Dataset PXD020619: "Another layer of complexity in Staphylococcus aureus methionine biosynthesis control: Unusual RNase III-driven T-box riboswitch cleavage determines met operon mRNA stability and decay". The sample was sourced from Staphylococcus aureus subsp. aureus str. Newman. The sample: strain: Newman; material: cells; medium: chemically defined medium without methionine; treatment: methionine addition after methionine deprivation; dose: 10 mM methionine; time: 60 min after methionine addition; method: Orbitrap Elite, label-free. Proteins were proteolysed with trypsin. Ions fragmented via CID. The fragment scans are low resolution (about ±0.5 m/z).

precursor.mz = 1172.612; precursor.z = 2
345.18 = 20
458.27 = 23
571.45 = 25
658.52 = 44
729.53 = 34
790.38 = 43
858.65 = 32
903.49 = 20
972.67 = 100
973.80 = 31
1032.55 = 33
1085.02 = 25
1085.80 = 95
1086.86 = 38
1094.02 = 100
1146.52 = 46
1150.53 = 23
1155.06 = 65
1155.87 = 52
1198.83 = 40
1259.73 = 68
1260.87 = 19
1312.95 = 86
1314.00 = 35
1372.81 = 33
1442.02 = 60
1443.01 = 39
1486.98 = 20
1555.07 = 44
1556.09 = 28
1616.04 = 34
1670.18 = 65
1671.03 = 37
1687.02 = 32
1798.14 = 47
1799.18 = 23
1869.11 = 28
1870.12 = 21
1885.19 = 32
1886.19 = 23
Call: [Carbamidomethyl]-TPGFSGADLENLLNEASLIAVR
Conf.: leaning, 75%
Observed mass: 2343.209 Da
Peak identities: 345.18 is y3, 458.27 is y4, 571.45 is y5, 658.52 is y6, 729.53 is y7, 790.38 is b8, 858.65 is y8, 903.49 is b9, 972.67 is y9, 973.80 is y9 isotope, 1032.55 is b10, 1085.80 is y10, 1086.86 is y10 isotope, 1094.02 is y21^2, 1146.52 is b11, 1198.83 is y11, 1259.73 is b12, 1260.87 is b12 isotope, 1312.95 is y12, 1314.00 is y12 isotope, 1372.81 is b13, 1442.02 is y13, 1443.01 is y13 isotope, 1486.98 is b14, 1555.07 is y14, 1556.09 is y14 isotope, 1616.04 is b15, 1670.18 is y15, 1671.03 is y15 isotope, 1687.02 is b16, 1798.14 is y17, 1799.18 is y17 isotope, 1869.11 is b18-H2O, 1870.12 is b18-H2O isotope, 1885.19 is y18, 1886.19 is y18 isotope